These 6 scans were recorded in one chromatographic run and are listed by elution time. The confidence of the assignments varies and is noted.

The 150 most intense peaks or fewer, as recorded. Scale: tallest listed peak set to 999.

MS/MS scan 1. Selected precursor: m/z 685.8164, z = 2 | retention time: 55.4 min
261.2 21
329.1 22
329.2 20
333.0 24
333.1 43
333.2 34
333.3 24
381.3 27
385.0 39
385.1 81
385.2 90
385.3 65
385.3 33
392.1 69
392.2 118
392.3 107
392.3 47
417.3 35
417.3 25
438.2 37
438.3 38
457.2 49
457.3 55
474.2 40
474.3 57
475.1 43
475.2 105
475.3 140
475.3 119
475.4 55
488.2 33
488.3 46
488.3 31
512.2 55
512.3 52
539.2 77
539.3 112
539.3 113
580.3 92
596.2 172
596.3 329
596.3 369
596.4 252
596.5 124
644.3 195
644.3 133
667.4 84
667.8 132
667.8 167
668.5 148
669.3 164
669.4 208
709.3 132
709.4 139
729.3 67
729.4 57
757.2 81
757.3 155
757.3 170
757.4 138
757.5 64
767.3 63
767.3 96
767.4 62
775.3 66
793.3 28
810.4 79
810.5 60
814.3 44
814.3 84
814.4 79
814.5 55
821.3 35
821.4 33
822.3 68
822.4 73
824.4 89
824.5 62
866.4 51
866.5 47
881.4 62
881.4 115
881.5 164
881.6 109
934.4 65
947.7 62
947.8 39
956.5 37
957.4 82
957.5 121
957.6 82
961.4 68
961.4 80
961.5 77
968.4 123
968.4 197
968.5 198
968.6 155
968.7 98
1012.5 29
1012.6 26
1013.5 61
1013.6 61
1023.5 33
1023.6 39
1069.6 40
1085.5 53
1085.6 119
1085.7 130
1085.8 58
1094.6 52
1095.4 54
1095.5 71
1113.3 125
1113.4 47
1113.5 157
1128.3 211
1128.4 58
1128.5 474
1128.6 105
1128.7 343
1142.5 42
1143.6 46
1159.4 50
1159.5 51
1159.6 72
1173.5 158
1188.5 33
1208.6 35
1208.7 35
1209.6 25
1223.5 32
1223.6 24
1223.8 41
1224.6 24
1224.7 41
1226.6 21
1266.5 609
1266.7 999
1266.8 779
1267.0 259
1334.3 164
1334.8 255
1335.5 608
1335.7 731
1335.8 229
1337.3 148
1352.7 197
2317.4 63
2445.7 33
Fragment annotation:
392.2  y4
539.3  y5
596.3  y6
709.4  y7
824.4  y8
881.5  y9
968.5  y10
1128.5  y11
775.3  b7
1223.5  y12-H2O
385.2  b3-H2O
644.3  b6-H2O
757.3  b7-H2O
814.3  b8-H2O
961.4  b9-H2O
Peptide call: ELC(cam)SGDIGFSSAK
Estimated confidence: 90%

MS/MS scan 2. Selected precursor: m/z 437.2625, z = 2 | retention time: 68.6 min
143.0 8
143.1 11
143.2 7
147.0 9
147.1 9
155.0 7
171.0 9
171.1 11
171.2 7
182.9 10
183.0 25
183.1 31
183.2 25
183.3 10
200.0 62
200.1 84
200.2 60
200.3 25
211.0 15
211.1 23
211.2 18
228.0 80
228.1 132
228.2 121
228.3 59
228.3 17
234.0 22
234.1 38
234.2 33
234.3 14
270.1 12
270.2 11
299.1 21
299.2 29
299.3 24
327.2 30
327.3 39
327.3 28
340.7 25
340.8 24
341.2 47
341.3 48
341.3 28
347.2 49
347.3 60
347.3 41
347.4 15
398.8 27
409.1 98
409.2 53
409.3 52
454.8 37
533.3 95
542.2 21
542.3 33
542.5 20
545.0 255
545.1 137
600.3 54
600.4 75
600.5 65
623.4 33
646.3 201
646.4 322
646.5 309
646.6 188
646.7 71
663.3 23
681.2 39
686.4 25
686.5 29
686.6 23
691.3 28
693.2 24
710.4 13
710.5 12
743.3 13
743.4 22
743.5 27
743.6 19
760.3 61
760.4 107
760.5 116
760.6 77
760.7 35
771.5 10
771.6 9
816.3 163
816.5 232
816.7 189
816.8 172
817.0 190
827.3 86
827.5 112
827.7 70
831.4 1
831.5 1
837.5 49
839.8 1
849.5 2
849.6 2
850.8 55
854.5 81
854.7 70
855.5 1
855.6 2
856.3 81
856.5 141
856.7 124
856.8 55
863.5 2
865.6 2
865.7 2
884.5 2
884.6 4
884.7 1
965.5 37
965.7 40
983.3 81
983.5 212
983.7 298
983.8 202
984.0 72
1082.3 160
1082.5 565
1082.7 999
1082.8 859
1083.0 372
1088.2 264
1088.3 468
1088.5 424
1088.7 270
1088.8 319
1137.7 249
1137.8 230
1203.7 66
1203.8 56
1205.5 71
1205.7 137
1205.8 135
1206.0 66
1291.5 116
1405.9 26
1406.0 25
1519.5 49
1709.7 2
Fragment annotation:
234.1  y2
347.3  y3
533.3  y4
646.4  y5
760.5  y6
228.1  b2
341.3  b3
743.5  y6-NH3
211.1  b2-NH3
623.4  b5-NH3
200.1  a2
Peptide call: INLWISK
Estimated confidence: 70%

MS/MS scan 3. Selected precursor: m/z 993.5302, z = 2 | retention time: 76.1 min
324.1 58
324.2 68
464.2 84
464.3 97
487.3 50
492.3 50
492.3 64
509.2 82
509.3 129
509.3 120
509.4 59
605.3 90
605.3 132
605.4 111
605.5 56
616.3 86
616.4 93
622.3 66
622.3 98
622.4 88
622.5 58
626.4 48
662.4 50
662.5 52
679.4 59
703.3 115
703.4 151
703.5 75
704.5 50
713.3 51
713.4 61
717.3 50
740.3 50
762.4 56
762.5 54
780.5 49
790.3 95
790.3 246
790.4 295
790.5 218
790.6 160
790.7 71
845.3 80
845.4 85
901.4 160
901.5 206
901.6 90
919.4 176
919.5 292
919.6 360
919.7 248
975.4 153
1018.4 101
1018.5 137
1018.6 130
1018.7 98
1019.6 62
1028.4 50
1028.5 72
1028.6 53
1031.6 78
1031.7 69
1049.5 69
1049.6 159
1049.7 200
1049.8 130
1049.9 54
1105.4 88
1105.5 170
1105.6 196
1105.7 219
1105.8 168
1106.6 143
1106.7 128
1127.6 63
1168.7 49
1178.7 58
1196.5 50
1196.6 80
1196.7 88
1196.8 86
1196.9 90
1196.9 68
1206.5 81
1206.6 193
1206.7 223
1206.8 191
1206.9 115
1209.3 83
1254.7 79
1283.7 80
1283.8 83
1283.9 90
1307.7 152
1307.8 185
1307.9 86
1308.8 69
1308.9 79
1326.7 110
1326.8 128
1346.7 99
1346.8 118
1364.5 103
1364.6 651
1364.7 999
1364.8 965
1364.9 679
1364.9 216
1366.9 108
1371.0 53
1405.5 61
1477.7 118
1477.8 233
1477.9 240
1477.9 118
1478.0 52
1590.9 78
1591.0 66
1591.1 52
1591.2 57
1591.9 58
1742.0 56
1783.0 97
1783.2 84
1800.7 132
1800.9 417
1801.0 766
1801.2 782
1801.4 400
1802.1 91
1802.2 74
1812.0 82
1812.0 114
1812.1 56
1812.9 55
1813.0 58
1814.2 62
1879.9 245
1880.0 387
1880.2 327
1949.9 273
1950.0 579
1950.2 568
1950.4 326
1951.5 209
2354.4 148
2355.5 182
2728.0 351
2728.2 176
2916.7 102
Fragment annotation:
487.3  y4
616.4  y5
703.4  y6
790.4  y7
919.6  y8
1018.5  y9
1105.7  y10
1206.7  y11
1307.8  y12
1364.7  y13
1477.9  y14
1590.9  y15
1801.2  y17
509.3  b5
622.3  b6
679.4  b7
780.5  b8
1196.9  b12
1283.9  b13
1371.0  b14
1812.0  b18
1346.8  y13-H2O
1783.0  y17-H2O
492.3  b5-NH3
605.5  b6-NH3
662.5  b7-NH3
762.4  b8-H2O
1049.7  b11-H2O
1178.7  b12-H2O
1168.7  a12
901.4  y8-H2O or y17^2
Peptide call: (cam)-GAPILIGTTSVESSEQIAR
Estimated confidence: 70%

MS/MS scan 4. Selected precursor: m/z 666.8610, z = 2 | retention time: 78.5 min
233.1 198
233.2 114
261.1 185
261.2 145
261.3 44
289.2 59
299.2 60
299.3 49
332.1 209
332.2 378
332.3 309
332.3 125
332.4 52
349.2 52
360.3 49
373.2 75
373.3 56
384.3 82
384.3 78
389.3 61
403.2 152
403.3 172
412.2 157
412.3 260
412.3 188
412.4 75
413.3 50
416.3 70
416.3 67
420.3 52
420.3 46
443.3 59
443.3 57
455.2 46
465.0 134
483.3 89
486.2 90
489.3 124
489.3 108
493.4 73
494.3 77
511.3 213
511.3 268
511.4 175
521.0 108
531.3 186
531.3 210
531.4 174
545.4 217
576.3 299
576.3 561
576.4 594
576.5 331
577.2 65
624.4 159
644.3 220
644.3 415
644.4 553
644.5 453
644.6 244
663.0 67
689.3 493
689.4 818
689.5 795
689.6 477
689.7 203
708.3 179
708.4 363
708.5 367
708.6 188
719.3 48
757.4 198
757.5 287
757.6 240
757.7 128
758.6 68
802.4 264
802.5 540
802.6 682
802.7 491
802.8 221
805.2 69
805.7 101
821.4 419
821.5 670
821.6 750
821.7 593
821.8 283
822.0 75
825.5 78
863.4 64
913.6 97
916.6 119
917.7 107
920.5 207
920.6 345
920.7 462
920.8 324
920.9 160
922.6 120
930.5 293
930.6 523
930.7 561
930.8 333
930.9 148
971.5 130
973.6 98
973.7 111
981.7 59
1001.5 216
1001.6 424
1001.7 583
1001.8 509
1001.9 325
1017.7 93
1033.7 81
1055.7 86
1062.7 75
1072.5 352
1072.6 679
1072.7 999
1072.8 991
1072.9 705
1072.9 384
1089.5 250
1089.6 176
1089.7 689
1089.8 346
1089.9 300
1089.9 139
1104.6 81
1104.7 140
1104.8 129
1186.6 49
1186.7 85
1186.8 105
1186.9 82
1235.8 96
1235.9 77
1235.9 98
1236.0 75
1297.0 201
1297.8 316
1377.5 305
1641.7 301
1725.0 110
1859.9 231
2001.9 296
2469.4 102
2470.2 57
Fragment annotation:
289.2  y3
360.3  y4
489.3  y5
576.4  y6
689.4  y7
802.6  y8
930.7  y9
1001.7  y10
1072.7  y11
1235.9  y12
261.1  b2
332.2  b3
403.3  b4
531.3  b5
644.4  b6
757.5  b7
973.7  b9
1186.8  b12
913.6  y9-NH3
1055.7  y11-NH3
233.1  a2
Peptide call: PYAAQLISEAAAK
Estimated confidence: 90%

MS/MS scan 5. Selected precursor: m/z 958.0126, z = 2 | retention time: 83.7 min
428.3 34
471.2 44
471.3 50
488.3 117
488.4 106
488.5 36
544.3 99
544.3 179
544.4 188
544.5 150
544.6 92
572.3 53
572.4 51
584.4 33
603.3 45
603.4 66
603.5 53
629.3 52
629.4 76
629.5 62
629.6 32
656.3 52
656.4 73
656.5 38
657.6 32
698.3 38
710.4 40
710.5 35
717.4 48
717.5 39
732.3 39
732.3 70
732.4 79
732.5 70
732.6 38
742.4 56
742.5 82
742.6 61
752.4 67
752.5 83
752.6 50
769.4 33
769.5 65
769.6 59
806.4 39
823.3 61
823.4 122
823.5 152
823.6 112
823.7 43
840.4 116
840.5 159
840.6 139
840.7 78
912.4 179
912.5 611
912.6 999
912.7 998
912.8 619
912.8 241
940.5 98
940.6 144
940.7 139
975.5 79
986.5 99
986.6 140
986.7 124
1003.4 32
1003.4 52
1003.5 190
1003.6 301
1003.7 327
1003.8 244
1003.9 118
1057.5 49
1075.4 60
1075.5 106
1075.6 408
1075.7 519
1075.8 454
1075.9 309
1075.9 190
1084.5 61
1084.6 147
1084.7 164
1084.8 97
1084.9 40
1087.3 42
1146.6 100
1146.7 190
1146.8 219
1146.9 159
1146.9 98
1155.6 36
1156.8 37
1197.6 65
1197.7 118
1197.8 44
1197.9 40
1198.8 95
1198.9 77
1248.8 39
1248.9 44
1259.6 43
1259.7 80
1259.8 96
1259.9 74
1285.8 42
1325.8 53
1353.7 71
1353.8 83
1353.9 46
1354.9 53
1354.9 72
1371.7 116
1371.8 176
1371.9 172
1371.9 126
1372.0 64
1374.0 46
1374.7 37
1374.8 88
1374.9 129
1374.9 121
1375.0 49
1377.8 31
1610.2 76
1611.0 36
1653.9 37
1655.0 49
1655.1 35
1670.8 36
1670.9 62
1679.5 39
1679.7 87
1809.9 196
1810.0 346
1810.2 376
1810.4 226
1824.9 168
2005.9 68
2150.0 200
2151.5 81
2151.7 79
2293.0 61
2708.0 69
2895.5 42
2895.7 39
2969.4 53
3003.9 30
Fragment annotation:
544.4  y5
912.6  y9
1075.7  y10
1146.8  y11
1259.8  y12
1374.9  y13
428.3  b4
656.4  b6
769.5  b7
840.5  b8
1003.7  b9
1371.8  b13
1655.0  b16
752.5  b7-NH3
823.5  b8-NH3
986.6  b9-NH3
1353.8  b13-H2O
Peptide call: LANEIDLAYPGTLPSVNK
Estimated confidence: 90%

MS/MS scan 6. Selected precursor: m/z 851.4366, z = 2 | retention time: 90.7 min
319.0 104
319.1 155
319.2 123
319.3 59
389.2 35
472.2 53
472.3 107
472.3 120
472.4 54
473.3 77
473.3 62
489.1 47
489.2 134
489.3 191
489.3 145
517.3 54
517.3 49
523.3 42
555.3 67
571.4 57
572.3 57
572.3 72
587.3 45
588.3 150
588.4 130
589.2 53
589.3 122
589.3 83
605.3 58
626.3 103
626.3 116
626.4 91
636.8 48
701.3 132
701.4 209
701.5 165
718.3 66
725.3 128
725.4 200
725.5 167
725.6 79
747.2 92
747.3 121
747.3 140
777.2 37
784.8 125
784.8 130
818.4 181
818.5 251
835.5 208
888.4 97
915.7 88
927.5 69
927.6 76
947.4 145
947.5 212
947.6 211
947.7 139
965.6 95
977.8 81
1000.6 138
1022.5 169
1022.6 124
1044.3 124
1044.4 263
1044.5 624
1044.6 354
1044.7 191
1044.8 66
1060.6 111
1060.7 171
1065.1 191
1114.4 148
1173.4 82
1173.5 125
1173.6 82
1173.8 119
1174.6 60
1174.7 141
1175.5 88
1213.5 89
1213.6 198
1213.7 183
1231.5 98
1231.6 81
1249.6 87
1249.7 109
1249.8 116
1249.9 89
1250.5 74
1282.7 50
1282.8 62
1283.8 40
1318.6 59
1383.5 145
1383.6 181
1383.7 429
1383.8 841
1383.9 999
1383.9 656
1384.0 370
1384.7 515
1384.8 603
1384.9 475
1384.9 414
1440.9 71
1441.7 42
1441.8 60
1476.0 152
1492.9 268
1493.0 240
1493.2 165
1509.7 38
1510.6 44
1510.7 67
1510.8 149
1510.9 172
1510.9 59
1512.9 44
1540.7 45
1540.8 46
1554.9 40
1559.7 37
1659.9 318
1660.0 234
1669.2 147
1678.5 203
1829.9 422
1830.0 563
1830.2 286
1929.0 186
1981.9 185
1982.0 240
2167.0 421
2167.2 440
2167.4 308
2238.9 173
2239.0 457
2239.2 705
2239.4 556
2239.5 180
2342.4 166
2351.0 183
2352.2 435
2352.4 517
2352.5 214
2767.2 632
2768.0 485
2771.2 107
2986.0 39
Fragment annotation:
489.3  y4
588.3  y5
701.4  y6
927.6  y8
1383.9  y12
319.1  b2
888.4  b7
1114.4  b9
1213.6  b10
472.3  y4-NH3
571.4  y5-NH3
747.3  a6
Peptide call: (cam)-FNPDDEIIIVDLNK
Estimated confidence: 35%

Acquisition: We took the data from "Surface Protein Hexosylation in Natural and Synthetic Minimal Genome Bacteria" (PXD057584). Organisms in this study: Mycoplasmoides genitalium G37 and Mycoplasma mycoides subsp. capri str. GM12. Experimental condition: strain: JCVI-Syn3A; material: membrane-enriched cell fraction; genotype: synthetic minimal genome; medium: SP4 medium with 3 mg/mL maltose; time: stationary phase; extract: trypsin/Lys-C digest, C18 cleanup. Enzyme used for proteolysis: trypsin. Data were collected on LTQ Orbitrap Velos Pro. MS2 resolution: low (0.5 m/z tolerance).